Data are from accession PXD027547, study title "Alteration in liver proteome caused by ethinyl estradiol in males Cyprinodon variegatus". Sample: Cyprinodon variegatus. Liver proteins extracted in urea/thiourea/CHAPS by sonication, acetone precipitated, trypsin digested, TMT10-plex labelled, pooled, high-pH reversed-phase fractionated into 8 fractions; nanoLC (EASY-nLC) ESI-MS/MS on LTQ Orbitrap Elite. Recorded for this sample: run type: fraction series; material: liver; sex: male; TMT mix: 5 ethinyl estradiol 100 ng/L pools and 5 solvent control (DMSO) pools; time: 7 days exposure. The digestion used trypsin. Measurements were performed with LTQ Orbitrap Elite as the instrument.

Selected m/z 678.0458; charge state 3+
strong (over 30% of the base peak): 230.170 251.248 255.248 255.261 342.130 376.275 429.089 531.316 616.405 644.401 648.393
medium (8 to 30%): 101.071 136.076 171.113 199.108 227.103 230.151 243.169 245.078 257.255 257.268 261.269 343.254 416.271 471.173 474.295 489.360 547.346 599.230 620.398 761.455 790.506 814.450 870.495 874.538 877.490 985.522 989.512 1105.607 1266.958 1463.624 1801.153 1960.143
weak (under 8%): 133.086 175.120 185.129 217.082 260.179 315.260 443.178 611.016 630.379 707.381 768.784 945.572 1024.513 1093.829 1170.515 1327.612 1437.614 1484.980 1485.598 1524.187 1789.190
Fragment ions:
  101.07 imm(Q)
  230.17 tag ion
  315.26 a1+
  342.13 PED internal
  343.25 b1+
  376.28 y1+
  471.17 PEDE internal
  474.30 b2+
  489.36 y2+
  531.32 b3+
  599.23 PEDEQ internal
  616.41 a4+
  620.40 y3+
  644.40 b4+
  790.51 y5+
  870.50 b6+
  985.52 b7+
Ranked matches:
1. (tmt)-IMGIPEDEQIGMLK(tmt), probability 99%
Formula: C84[13C]8H156N18[15N]2O26S2
Precursor error: +0.3 ppm
Intensity explained: 47%
Cleavages seen: 10 of 13
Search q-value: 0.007
Neutral mass: 2031.116 Da